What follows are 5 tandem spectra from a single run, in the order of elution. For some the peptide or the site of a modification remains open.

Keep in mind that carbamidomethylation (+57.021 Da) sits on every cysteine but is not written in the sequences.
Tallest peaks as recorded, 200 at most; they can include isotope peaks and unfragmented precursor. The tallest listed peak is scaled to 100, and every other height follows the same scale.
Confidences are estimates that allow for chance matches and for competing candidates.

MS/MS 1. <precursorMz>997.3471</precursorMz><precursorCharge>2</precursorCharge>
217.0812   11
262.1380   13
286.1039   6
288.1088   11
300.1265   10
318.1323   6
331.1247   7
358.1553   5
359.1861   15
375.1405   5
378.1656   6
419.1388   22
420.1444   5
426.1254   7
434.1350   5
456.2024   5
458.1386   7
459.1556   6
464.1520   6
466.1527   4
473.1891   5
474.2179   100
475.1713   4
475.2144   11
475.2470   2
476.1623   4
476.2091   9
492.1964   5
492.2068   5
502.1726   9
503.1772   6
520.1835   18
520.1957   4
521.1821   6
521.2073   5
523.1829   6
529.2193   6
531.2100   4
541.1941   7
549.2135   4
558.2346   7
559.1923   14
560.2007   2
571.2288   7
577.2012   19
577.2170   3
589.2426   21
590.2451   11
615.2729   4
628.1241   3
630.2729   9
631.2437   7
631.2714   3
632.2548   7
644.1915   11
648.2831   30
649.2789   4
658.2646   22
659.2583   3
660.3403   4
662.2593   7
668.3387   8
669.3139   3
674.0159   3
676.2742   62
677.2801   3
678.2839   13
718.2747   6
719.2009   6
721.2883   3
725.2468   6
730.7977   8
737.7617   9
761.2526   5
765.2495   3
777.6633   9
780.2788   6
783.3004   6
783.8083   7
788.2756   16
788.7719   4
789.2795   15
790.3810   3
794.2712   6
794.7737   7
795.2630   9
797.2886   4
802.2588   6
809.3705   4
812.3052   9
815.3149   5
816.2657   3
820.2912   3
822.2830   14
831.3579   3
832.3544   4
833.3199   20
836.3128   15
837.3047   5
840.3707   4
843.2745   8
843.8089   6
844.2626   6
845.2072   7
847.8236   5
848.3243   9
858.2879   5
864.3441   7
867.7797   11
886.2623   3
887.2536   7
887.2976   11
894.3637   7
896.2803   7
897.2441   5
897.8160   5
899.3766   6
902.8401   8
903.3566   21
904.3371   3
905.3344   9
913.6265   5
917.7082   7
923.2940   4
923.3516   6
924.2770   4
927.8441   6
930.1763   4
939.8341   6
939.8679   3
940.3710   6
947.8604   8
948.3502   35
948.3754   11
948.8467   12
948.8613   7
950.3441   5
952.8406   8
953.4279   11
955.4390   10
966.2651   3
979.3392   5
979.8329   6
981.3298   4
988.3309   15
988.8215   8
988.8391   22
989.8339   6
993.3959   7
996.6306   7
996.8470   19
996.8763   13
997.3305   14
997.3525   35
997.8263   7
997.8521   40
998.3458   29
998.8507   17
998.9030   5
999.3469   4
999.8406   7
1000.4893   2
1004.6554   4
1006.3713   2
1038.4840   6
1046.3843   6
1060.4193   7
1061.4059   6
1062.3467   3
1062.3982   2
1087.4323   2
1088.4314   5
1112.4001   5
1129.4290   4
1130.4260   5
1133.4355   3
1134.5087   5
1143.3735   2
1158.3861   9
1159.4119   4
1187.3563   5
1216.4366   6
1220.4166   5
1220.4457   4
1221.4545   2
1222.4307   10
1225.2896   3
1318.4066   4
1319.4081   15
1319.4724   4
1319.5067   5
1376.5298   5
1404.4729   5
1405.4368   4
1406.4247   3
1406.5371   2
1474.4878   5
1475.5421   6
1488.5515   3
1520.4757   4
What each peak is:
217.0812  DT internal
262.1380  y2
286.1039  b3-H2O
419.1388  b4
420.1444  b4 isotope
456.2024  y4-H2O
474.2179  y4
502.1726  b5-H2O
520.1835  b5
521.1821  b5 isotope
549.2135  a6
559.1923  b6-H2O
560.2007  b6-H2O isotope
571.2288  y5-H2O
577.2012  b6
589.2426  y5
590.2451  y5 isotope
648.2831  a7
658.2646  b7-H2O
676.2742  b7
677.2801  b7 isotope
718.2747  y6
737.7617  y13²⁺
788.2756  y14²⁺
788.7719  y14²⁺ isotope
815.3149  y7-H2O
833.3199  y7
836.3128  b8
887.2976  y16-H2O²⁺
905.3344  b9-H3PO4
948.3502  parent-H3PO4²⁺
948.8467  parent-H3PO4²⁺ isotope
988.3309  parent-H2O²⁺
988.8391  parent-NH3²⁺
1060.4193  y10-H3PO4
1143.3735  b11-H2O
1158.3861  y10
1220.4457  y11-H3PO4
1221.4545  y11-H3PO4 isotope
1318.4066  y11
1319.5067  y12-H3PO4
1376.5298  y13-H3PO4
1405.4368  b13
1474.4878  y13
1520.4757  b14
First choice: SDTDTGVCS[+79.9663]GTDEDPDDK, fairly high or SDTDTGVCSGT[+79.9663]DEDPDDK, very low
The fragments leave the site open.
Calculated mass: 1992.6780 Da
Species: Homo sapiens

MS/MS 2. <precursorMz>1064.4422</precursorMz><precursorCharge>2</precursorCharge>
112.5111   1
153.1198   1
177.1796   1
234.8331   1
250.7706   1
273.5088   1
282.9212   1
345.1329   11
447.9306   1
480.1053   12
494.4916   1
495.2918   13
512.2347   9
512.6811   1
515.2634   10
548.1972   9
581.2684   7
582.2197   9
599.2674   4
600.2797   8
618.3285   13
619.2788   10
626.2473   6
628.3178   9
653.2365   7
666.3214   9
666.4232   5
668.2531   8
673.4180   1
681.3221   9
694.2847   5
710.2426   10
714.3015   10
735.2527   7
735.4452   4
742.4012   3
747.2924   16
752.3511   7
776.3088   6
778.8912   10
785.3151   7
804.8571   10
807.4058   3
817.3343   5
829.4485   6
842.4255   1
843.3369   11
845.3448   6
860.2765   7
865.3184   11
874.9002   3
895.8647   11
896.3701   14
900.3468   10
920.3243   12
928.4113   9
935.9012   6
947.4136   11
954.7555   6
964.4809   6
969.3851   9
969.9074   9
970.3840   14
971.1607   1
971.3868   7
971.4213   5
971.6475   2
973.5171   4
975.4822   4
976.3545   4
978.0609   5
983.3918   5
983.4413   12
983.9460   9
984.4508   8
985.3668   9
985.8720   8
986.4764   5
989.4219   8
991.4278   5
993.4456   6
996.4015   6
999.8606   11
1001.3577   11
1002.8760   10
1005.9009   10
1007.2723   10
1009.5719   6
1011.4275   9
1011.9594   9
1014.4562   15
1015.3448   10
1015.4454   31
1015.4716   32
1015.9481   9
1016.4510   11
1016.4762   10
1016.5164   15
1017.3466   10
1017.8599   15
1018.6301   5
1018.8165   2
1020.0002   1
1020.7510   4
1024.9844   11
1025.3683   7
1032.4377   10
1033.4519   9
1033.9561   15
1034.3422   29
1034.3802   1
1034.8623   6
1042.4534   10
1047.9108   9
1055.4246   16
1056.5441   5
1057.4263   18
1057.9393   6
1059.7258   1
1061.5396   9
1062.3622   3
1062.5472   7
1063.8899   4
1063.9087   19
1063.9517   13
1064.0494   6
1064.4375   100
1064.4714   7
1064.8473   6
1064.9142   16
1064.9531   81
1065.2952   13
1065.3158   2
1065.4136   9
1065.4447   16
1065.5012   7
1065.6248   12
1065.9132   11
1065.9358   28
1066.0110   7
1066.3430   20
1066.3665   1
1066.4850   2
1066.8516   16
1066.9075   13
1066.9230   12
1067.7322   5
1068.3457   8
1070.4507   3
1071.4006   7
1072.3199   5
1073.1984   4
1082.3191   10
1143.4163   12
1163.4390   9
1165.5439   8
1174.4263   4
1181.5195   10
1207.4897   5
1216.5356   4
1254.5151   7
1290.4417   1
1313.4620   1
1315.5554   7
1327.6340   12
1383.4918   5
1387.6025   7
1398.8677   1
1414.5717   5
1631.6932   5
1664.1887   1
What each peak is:
581.2684  b6-H2O
599.2674  b6
618.3285  y5
714.3015  b7
843.3369  b8
964.4809  y9
969.3851  b10-H3PO4
1015.4716  parent-H3PO4²⁺
1055.4246  parent-H2O²⁺
1061.5396  y10
1062.5472  y10 isotope
1414.5717  y13
First choice: HVSTSSDEGS[+79.9663]PSASTPM[+15.9949]INK, medium

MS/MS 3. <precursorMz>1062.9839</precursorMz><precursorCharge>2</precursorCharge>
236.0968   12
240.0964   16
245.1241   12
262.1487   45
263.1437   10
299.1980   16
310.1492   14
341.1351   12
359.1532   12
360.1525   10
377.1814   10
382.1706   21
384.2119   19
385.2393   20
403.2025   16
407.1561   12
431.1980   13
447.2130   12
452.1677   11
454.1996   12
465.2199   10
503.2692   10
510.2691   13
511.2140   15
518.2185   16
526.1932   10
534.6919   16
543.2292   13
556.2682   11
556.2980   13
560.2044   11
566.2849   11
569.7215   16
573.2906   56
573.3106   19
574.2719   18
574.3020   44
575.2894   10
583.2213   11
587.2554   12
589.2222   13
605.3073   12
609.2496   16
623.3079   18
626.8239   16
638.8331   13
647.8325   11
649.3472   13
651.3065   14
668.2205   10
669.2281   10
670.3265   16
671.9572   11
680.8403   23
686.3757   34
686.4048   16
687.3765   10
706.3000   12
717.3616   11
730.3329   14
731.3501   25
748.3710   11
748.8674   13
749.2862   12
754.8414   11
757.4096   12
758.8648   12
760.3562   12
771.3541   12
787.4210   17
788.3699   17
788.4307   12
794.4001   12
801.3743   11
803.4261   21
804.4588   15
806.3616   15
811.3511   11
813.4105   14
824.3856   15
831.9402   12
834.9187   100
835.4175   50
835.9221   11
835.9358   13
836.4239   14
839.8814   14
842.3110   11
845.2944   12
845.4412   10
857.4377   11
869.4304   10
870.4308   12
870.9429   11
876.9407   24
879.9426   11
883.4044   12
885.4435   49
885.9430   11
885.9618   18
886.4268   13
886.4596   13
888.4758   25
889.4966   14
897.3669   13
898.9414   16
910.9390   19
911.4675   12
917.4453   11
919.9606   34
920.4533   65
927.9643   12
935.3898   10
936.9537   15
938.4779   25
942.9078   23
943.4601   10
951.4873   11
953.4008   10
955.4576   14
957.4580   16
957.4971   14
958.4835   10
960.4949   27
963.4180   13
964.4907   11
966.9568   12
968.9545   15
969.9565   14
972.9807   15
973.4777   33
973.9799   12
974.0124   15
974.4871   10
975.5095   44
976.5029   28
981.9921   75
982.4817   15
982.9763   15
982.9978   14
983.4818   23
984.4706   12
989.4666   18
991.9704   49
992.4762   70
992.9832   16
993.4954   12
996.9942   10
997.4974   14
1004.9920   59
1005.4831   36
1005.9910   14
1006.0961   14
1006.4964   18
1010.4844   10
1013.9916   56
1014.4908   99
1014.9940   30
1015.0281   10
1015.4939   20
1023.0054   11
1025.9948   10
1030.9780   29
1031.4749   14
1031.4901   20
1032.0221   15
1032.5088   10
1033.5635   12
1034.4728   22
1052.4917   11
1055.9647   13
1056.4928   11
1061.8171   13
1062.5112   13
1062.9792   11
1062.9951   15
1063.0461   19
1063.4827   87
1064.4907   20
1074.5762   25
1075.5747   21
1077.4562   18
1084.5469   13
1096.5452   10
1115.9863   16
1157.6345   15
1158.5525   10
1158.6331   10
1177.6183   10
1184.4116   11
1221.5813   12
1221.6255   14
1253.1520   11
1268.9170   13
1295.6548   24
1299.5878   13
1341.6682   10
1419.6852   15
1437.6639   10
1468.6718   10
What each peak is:
245.1241  y2-NH3
262.1487  y2
359.1532  b4-H3PO4
377.1814  y3
526.1932  b9²⁺
556.2682  y5-NH3
573.2906  y5
668.2205  b6
686.3757  y6
687.3765  y6 isotope
749.2862  b7-H2O
787.4210  y7
788.4307  y7 isotope
806.3616  b8-H3PO4
834.9187  y15²⁺
835.4175  y15²⁺ isotope
835.9221  y15²⁺ 2nd isotope
836.4239  y15²⁺ 3rd isotope
876.9407  y16-NH3²⁺
883.4044  b17-H3PO4²⁺
885.4435  y16²⁺
885.9430  y16²⁺ isotope
888.4758  y8
919.9606  y17-H2O²⁺
920.4533  y17-NH3²⁺
953.4008  b9-H3PO4
957.4971  y9-H2O
958.4835  y9-NH3
975.5095  y9
1013.9916  parent-H3PO4²⁺
1014.4908  parent-H3PO4²⁺ isotope
1014.9940  parent-H3PO4²⁺ 2nd isotope
1015.4939  parent-H3PO4²⁺ 3rd isotope
1030.9780  parent-CH4SO²⁺
1031.4749  parent-CH4SO²⁺ isotope
1052.4917  b10-H3PO4
1062.9792  parent²⁺
1074.5762  y10
1075.5747  y10 isotope
1221.6255  y11
1341.6682  y12-NH3
First choice: S[+79.9663]TSTPNVHM[+15.9949]VSTTLPVDSR, low or STS[+79.9663]TPNVHM[+15.9949]VSTTLPVDSR, very low or STST[+79.9663]PNVHM[+15.9949]VSTTLPVDSR, very low
The fragments leave the site open.
Species: Homo sapiens

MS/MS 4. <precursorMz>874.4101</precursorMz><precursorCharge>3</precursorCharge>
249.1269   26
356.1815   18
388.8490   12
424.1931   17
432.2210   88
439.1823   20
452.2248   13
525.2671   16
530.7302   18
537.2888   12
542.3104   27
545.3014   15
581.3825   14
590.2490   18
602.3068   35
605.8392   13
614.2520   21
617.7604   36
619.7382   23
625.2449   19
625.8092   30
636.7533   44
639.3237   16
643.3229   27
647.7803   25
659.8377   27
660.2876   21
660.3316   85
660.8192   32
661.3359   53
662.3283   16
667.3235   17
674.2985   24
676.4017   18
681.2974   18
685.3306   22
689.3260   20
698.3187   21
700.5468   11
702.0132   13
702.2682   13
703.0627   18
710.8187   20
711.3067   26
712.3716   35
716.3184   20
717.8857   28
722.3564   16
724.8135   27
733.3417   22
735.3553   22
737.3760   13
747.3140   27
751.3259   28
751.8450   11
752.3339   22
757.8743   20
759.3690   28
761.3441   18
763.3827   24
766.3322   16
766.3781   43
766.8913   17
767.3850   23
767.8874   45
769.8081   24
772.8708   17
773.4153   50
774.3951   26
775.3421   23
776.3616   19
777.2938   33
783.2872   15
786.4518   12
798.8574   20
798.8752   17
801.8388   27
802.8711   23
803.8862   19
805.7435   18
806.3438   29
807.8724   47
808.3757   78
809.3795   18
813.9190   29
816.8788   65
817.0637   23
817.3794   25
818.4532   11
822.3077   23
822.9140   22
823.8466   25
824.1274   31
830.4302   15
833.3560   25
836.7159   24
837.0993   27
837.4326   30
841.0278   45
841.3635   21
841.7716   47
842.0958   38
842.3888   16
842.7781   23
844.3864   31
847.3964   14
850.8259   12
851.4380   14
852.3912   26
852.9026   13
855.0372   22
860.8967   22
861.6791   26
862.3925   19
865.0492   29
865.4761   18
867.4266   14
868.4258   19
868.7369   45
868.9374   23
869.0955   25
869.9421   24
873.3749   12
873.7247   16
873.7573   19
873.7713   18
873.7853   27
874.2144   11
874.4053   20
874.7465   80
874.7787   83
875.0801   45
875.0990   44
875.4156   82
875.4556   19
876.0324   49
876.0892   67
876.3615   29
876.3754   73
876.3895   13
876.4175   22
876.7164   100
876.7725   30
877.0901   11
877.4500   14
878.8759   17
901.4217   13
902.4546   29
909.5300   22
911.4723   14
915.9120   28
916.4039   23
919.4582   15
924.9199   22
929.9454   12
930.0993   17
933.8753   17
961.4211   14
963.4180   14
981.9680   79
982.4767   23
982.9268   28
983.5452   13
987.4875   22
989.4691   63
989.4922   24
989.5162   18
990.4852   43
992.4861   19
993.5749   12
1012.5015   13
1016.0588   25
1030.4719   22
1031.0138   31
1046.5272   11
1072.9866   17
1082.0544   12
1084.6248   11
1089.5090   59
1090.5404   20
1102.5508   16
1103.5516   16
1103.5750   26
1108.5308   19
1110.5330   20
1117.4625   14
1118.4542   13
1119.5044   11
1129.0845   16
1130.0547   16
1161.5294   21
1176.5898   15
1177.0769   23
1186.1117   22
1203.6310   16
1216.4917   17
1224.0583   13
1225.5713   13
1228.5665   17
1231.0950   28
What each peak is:
432.2210  y4
545.3014  y5
602.3068  y11²⁺
617.7604  b12²⁺
660.3316  y6
660.8192  b14-H3PO4²⁺
661.3359  y6 isotope
674.2985  b13²⁺
751.3259  b15-H2O²⁺
767.8874  b16-H3PO4²⁺
773.4153  y7
807.8724  b16-H2O²⁺
808.3757  b16-NH3²⁺
816.8788  b16²⁺
817.3794  b16²⁺ isotope
841.7716  parent-H3PO4³⁺
868.4258  parent-H2O³⁺
868.7369  parent-NH3³⁺
902.4546  y8
915.9120  b18-H2O²⁺
924.9199  b18²⁺
989.4922  y9
992.4861  y18²⁺
1030.4719  b20-NH3²⁺
1046.5272  b21-H3PO4²⁺
1176.5898  y22²⁺
1203.6310  y11
1216.4917  b12-H2O
1224.0583  b24²⁺
First choice: DGPPSALGS[+79.9663]RESLATLSELDLGAER, very low or DGPPS[+79.9663]ALGSRESLATLSELDLGAER, very low or DGPPSALGSRES[+79.9663]LATLSELDLGAER, very low
The fragments leave the site open.
Species: Homo sapiens

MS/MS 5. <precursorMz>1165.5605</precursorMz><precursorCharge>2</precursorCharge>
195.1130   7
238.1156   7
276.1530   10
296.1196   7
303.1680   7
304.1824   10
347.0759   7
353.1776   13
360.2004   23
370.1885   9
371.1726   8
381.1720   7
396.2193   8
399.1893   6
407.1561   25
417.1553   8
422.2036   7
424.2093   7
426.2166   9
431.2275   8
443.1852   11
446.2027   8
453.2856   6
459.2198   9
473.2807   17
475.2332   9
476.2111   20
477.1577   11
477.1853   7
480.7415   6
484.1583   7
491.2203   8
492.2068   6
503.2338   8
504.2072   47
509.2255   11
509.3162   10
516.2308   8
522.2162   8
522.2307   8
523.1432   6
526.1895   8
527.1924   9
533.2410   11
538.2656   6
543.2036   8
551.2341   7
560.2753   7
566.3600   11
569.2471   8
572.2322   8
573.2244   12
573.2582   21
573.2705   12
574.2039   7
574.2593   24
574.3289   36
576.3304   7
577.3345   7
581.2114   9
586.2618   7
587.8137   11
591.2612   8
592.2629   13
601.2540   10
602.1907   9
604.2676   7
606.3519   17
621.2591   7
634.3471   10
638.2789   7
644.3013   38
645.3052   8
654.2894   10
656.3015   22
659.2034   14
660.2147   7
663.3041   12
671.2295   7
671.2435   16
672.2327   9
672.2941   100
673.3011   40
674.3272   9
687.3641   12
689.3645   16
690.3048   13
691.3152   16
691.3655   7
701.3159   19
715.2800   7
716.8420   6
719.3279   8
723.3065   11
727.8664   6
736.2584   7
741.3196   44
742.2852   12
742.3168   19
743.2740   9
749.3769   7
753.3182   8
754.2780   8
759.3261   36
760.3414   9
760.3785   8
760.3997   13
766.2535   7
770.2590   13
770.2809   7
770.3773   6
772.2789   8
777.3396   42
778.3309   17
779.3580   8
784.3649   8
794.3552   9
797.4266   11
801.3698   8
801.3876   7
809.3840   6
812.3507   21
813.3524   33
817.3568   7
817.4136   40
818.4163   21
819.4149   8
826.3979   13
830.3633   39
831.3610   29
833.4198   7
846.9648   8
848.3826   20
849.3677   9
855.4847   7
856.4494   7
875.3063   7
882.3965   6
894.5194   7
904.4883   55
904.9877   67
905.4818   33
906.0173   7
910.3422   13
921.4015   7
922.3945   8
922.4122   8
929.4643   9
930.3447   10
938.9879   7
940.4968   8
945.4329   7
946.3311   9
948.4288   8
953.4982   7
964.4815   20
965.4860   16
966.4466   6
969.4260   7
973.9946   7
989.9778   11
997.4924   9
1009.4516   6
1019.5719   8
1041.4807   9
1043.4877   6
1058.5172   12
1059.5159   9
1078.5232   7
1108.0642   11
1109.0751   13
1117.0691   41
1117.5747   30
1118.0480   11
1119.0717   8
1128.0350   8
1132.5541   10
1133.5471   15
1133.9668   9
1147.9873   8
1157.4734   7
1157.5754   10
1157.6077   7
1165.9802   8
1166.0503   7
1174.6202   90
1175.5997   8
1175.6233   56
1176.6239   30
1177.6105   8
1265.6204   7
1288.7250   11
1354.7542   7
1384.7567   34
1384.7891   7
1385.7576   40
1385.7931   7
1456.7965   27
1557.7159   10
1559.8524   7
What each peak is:
360.2004  y3
473.2807  y4
522.2162  b5-H3PO4
523.1432  b4
574.3289  y5
587.8137  y11²⁺
602.1907  b5-H2O
689.3645  y6
690.3048  b7-H3PO4
760.3997  y7
770.2809  b7-H2O
777.3396  b8-H3PO4
817.4136  y8
818.4163  y8 isotope
819.4149  y8 2nd isotope
846.9648  y17-H2O²⁺
848.3826  b9-H3PO4
875.3063  b8
904.4883  y18²⁺
904.9877  y18²⁺ isotope
905.4818  y18²⁺ 2nd isotope
938.9879  y19-H3PO4²⁺
945.4329  b10-H3PO4
964.4815  y9
965.4860  y9 isotope
1058.5172  b11-H3PO4
1059.5159  b11-H3PO4 isotope
1157.6077  y11-NH3
1174.6202  y11
1175.6233  y11 isotope
1176.6239  y11 2nd isotope
1384.7567  y13
1385.7576  y13 isotope
First choice: EPES[+79.9663]PPASAPIPLFGADTIGQR, fairly high
Calculated mass: 2329.0991 Da
Species: Homo sapiens

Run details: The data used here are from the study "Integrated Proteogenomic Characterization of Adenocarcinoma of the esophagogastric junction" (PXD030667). The biological source of the sample is Homo sapiens. Protein digestion was performed with trypsin. The instrument in this experiment was autoflex.